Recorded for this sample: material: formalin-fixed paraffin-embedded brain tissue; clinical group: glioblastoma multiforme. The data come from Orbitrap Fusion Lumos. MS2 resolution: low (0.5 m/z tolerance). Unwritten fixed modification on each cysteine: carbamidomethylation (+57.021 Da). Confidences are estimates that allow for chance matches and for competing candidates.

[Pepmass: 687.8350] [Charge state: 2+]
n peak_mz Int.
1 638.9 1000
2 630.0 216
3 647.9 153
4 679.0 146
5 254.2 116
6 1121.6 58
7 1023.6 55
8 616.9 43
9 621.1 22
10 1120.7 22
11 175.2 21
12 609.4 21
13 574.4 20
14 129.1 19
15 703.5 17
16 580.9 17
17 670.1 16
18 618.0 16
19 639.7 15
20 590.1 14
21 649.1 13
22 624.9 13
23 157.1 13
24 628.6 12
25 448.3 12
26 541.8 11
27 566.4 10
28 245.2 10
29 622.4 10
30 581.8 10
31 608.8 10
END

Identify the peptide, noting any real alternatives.
RPGHGS(ph)LTNISR (90%) or RPGHGSLTNIS(ph)R (5%)

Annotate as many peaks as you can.
y1 +R at 175.2 | y10 at 1121.6 | b2 +RP at 254.2 | b4 +GH at 448.3 | y10-H3PO4 at 1023.6 | y11-H3PO4 at 1120.7 | b6-H3PO4 at 574.4 | a1 at 129.1 | precursor-H3PO4^2+ at 638.9 | precursor-H2O^2+ at 679.0

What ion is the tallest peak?
m/z 638.9 = precursor-H3PO4^2+; the whole peptide after loss of phosphoric acid.

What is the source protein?
SLIT-ROBO Rho GTPase-activating protein 1 (SRGAP1, Q7Z6B7), residues 912 to 923.